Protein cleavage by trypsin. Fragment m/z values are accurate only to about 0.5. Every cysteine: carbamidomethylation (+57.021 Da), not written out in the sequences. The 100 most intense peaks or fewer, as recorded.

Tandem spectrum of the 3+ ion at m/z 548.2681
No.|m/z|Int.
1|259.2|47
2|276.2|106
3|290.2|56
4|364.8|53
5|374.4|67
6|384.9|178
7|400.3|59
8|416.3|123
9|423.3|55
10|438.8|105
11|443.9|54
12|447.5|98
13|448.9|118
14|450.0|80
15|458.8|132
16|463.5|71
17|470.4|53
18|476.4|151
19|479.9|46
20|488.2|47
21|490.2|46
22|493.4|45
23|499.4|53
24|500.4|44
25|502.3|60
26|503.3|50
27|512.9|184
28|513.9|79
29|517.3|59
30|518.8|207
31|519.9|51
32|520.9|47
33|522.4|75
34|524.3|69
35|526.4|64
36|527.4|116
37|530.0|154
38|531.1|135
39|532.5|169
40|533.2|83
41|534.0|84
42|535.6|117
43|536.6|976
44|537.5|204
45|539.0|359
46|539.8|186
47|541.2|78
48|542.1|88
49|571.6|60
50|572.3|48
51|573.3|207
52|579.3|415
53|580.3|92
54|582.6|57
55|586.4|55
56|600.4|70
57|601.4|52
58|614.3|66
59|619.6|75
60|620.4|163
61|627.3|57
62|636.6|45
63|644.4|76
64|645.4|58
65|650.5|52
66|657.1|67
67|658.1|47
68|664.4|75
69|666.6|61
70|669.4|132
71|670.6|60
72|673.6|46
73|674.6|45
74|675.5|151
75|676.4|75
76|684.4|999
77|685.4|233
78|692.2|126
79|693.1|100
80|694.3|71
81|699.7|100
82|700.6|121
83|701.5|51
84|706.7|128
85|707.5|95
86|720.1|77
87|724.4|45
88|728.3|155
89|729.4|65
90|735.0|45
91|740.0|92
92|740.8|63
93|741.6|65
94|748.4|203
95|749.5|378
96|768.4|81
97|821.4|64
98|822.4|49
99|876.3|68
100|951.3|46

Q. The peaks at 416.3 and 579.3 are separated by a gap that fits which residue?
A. The separation is 163.0, consistent with tyrosine (Y) at residue mass 163.1.

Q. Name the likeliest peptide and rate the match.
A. FQEECKEIYLQR (prob. 99%)

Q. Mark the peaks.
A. y10^2+ at 684.4, y4 at 579.3, y11^2+ at 748.4, b7^2+ at 476.4, y3 at 416.3, b2 at 276.2, y4 isotope at 580.3, b4 at 534.0, b8^2+ at 533.2, y6 at 821.4, b7 at 951.3

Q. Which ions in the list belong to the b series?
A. b2, b4, b7 and b8.

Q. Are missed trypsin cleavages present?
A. Uncut after K6; total 1.

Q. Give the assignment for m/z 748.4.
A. For m/z 748.4, the assignment is y11^2+: the last 11 residues (QEECKEIYLQR), charge 2+.

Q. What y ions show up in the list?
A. y3, y4, y6, y10 and y11.